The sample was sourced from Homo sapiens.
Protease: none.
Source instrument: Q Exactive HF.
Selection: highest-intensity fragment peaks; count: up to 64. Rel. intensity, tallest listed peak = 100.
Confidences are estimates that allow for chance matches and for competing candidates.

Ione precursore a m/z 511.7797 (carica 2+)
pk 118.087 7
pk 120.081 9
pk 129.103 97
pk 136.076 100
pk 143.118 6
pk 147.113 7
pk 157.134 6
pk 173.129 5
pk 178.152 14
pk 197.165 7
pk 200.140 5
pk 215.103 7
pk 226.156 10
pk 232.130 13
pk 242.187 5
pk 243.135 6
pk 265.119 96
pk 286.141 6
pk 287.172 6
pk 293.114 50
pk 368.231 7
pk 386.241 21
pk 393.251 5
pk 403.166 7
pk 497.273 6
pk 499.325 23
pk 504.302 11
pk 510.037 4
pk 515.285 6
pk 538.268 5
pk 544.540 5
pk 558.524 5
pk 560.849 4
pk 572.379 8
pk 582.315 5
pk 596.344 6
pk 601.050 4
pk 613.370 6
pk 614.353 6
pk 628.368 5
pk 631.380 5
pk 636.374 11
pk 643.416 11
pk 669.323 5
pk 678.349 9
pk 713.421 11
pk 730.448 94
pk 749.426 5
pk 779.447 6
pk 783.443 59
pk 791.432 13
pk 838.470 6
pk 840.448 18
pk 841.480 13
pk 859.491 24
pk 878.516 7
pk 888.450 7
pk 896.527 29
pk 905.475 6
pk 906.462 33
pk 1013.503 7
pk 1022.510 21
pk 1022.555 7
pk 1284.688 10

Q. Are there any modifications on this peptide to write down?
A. No, none.

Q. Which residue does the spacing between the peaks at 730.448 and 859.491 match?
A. A residue mass of 129.043, that of glutamate (E), matches the observed gap of 129.043.

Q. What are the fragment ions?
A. y1 = 118.087, imm(Y) = 136.076, int. AK = 200.140, y2-NH3 = 215.103, y2 = 232.130, a2 = 265.119, int. SAK = 287.172, b2 = 293.114, int. SAKV = 386.241, y5 = 572.379, y6 = 643.416, b6 = 678.349, y7-NH3 = 713.421, y7 = 730.448, b7 = 791.432, y8-H2O = 841.480, y8 = 859.491, b8-NH3 = 888.450, b8 = 905.475, parent = 1022.555

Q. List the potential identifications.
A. YESAKVLNV
P(correct): 99%
Next best: none close

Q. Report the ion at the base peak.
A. It is imm(Y) at m/z 136.076: the immonium ion of tyrosine.

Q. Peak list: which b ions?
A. b2, b6, b7 and b8.

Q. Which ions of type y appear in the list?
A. y1, y2, y5, y6, y7 and y8.

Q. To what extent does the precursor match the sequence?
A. A theoretical m/z of 511.7795 puts the error at +0.4 ppm.